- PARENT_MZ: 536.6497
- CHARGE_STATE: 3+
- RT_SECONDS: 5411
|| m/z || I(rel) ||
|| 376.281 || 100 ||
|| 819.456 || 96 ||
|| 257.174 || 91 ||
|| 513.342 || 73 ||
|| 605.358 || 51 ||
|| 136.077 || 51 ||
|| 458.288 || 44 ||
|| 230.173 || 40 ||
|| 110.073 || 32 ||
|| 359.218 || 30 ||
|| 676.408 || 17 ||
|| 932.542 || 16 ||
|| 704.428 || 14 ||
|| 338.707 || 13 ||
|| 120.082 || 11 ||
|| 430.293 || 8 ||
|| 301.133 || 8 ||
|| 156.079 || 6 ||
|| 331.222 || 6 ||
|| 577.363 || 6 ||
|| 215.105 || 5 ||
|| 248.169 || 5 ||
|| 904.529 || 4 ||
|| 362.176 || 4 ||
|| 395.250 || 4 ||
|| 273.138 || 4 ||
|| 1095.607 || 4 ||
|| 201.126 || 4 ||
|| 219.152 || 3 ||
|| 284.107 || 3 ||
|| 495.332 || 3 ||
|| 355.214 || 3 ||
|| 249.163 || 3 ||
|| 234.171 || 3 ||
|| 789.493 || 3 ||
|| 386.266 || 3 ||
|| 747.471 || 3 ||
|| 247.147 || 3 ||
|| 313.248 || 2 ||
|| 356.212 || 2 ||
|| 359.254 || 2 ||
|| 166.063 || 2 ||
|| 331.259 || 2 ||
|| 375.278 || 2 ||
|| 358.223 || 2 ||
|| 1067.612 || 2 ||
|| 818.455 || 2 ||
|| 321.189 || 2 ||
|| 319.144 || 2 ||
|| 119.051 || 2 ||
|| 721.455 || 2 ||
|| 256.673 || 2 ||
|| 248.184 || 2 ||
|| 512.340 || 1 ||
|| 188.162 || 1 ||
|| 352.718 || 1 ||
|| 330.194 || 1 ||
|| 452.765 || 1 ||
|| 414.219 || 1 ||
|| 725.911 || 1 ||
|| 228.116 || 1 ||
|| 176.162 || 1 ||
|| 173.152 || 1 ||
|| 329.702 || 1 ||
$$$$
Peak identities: 376.281 [y1]; 513.342 [y2]; 257.174 [y2++]; 676.408 [y3]; 338.707 [y3++]; 789.493 [y4]; 395.250 [y4++]; 904.529 [y5]; 452.765 [y5++]; 359.218 [b1]; 458.288 [b2]; 605.358 [b3]; 704.428 [b4]; 819.456 [b5]; 932.542 [b6]; 1095.607 [b7]; 359.254 [y1-NH3]; 495.332 [y2-H2O]; 330.194 [y3-NH3++]; 331.222 [a1]; 430.293 [a2]; 577.363 [a3]; 1067.612 [a7]; 215.105 [int(VD)]; 219.152 [int(VF-CO)]; 247.147 [int(VF)]; 273.138 [int(YH-CO)]; 301.133 [int(YH)]; 362.176 [int(FVD)]; 414.219 [int(LYH)]; 110.073 [immonium H]; 120.082 [immonium F]; 136.077 [immonium Y]; 230.173 [whole tag]
Best match: [+229.1629]-EVFVDLYHK[+229.1629], very high
PTMs: a TMT 6/10/11-plex tag on the N-terminus and a TMT 6/10/11-plex tag on K9; Elemental formula: C71[13C]8H120N14[15N]2O19; Error: +9.2 ppm; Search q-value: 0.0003; Taxon: Desulfitobacterium hafniense; Measured neutral mass: 1606.927 Da

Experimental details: organism=Desulfitobacterium hafniense DCB-2. Sample conditions: strain: DCB-2; material: cells; extract: OFF-Gel peptide fraction; fraction: 05. Digestion enzyme: trypsin. Recorded with HCD fragmentation (instrument: Orbitrap Fusion Lumos).